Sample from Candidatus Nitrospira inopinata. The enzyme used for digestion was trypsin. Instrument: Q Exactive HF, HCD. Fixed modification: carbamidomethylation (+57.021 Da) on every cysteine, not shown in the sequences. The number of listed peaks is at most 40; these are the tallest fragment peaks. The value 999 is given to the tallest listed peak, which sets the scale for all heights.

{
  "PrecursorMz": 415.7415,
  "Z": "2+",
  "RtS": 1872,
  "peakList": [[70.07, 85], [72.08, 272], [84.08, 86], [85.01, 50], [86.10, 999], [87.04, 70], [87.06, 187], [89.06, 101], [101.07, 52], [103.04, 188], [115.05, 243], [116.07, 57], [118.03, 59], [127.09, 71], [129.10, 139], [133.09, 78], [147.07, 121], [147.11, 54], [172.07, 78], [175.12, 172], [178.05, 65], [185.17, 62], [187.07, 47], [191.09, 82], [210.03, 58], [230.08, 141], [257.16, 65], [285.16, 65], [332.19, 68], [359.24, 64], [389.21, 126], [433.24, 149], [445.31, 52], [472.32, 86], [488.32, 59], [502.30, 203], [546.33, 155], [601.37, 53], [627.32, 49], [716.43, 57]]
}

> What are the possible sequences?
  (+43.01)-AGLLTGQK: 85%
  other: 15%

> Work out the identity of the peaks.
84.08 [imm. K-NH3] | 86.10 [imm. L/I] | 87.06 [a1+] | 101.07 [imm. Q] | 115.05 [b1+] | 129.10 [y1-H2O+] | 147.11 [y1+] | 172.07 [b2+] | 257.16 [a3+] | 285.16 [b3+] | 332.19 [y3+] | 433.24 [y4+] | 546.33 [y5+] | 716.43 [y7+]

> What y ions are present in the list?
y1, y3, y4, y5 and y7.

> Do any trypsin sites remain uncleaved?
No missed cleavages.

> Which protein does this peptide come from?
Hydroxylamine dehydrogenase (hao, A0A0S4KTM8), residues 423 to 430.